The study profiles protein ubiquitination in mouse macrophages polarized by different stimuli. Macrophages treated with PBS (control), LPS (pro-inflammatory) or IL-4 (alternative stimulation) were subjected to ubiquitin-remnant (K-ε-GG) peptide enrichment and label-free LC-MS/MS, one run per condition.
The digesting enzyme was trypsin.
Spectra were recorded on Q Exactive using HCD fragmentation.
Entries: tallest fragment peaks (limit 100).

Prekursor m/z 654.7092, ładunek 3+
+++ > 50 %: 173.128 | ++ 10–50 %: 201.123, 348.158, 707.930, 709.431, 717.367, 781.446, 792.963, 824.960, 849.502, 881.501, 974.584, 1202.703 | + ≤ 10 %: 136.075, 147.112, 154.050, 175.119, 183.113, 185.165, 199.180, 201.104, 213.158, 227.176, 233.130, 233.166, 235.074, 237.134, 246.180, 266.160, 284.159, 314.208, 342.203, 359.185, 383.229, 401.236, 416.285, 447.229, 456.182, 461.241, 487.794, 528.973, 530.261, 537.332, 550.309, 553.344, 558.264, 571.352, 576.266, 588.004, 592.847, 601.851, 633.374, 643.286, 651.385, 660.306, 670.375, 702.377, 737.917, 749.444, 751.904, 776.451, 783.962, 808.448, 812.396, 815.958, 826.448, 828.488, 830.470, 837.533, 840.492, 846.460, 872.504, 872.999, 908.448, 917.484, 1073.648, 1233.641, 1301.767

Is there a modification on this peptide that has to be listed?
Yes: oxidation on M5.

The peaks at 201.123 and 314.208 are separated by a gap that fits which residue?
With a residue mass of 113.084, leucine or isoleucine (L/I) matches the gap of 113.085.

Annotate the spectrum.
a2 at 173.128 | b2 at 201.123 | y15 2+ at 824.960 | y15-CH4SO 2+ at 792.963 | y16 2+ at 881.501 | y16-CH4SO 2+ at 849.502 | y7 at 709.431 | y13 2+ at 707.930 | y11 at 1202.703 | y9 at 974.584 | int. LSM(ox) at 348.158 | y14 2+ at 781.446 | y12 2+ at 651.385 | y8 at 837.533 | int. SM(ox) at 235.074 | y4 at 416.285 | y14-CH4SO 2+ at 749.444 | y11 2+ at 601.851 | y16-NH3 2+ at 872.999 | y2 at 246.180 | y10 2+ at 537.332 | y5 at 553.344 | y10 at 1073.648 | y16 3+ at 588.004 | y1 at 147.112 | b3 at 314.208 | int. LL-CO at 199.180 | int. VH at 237.134 | y9 2+ at 487.794 | y12 at 1301.767 | y15-H2O 2+ at 815.958 | b5-H2O at 530.261 | prec-CH4SO 3+ at 633.374 | int. LLSM(ox) at 461.241 | b4-H2O at 383.229 | y15 3+ at 550.309 | y11-H2O 2+ at 592.847 | y16-H2O 2+ at 872.504 | int. LVE at 342.203 | int. SM(ox)LV at 447.229 | int. LL at 227.176 | b2-H2O at 183.113 | b4 at 401.236 | int. LV at 213.158 | int. HK at 266.160 | int. LV-CO at 185.165

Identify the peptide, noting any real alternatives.
SLLSM(ox)LVEVHKGVHGLVK
Match confidence: almost certain, 99%